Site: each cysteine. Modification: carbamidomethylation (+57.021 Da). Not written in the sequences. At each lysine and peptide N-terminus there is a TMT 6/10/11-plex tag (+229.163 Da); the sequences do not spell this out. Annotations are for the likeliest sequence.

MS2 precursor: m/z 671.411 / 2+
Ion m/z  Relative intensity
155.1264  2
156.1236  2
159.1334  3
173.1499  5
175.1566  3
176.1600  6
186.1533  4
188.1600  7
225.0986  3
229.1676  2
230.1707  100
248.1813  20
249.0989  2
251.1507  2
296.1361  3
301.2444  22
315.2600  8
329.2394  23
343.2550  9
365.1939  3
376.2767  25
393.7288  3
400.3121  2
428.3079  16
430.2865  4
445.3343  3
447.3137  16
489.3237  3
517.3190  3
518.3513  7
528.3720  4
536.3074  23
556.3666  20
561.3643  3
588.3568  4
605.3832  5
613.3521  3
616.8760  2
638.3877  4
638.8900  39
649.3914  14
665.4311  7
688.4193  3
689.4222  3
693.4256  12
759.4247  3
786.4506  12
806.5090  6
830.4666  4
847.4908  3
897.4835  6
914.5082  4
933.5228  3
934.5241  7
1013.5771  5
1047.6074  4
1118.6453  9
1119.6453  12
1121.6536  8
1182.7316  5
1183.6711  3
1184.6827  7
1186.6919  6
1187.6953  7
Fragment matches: 376.2767 (y1) | 536.3074 (y2) | 649.3914 (y3) | 786.4506 (y4) | 393.7288 (y4++) | 914.5082 (y5) | 1013.5771 (y6) | 329.2394 (b1) | 428.3079 (b2) | 556.3666 (b3) | 693.4256 (b4) | 806.5090 (b5) | 897.4835 (y5-NH3) | 301.2444 (a1) | 400.3121 (a2) | 528.3720 (a3) | 665.4311 (a4) | 365.1939 (int(VQH)) | 230.1707 (tag ion)
Best match: VVQHLCK
Probability: 99%
Mods: only the fixed ones
Matched intensity: 54%
Bond coverage: 6 of 6
Species: Mus musculus
Observed mass: 1340.807 Da
Order taken from the database: none
Apparently also in the isolation window: LSSAM(ox)SAAK, 2+, precursor 670.39. Ions: 430.2865 (b2) | 447.3137 (y2) | 517.3190 (b3) | 518.3513 (y3) | 588.3568 (b4) | 605.3832 (y4)

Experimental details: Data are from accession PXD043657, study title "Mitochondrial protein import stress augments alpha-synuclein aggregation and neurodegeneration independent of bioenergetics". The specimen is from Mus musculus. Protease used: trypsin. Mass spectrometer: Orbitrap Fusion Lumos.